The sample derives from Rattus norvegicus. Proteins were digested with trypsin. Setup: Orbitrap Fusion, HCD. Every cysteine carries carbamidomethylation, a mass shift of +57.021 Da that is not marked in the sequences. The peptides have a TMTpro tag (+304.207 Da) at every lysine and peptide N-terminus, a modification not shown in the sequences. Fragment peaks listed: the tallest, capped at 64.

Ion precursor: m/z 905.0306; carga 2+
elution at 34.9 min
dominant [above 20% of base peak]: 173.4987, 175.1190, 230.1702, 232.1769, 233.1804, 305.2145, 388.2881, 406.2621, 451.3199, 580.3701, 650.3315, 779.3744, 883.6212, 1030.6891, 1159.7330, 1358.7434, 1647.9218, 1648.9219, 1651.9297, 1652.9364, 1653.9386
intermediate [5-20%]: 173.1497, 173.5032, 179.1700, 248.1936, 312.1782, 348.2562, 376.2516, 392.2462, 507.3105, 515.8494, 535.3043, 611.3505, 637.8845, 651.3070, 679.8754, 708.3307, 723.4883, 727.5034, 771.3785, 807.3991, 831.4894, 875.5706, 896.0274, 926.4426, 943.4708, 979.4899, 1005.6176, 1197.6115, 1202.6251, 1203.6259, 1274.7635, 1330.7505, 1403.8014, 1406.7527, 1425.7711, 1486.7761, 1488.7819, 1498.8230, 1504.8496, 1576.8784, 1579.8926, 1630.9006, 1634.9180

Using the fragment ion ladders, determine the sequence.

With m/z 905.0306 and charge 2+, the precursor has a neutral mass of 1808.047 Da.

y series, reading in from the C-terminus, initial value water plus a proton (19.018):
y1 451.3199: +432.3021 = K(+304.21)
y2 883.6212: +432.3013 = K(+304.21)
y3 1030.6891: +147.0679 = F
y4 1159.7330: +129.0439 = E
y5 1274.7635: +115.0305 = D
y6 1403.8014: +129.0379 = E
Going from the last y ion to the whole peptide (MH+): 405.25 = T with the terminal +304.21

The b series goes from the N-terminus, and its starting value is a proton (1.007):
b1 406.2621: +405.2548 = T with the terminal +304.21
b2 535.3043: +129.0422 = E
b3 650.3315: +115.0272 = D
b4 779.3744: +129.0429 = E
b5 926.4426: +147.0682 = F
b6 1358.7434: +432.3008 = K(+304.21)
Gap between the last b ion and the whole peptide (MH+, less water): 432.30 = K(+304.21)

The assignment is TEDEFKK, and calculation gives its mass as 1808.050 Da.

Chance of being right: 0.99
What each peak is:
305.21 cleaved tag
406.26 b1
451.32 y1
507.31 a2
535.30 b2
580.37 y4(2+)
637.88 y5(2+)
650.33 b3
679.88 b6(2+)
779.37 b4
883.62 y2
896.03 p-H2O(2+)
926.44 b5
1030.69 y3
1159.73 y4
1274.76 y5
1330.75 a6
1358.74 b6
1403.80 y6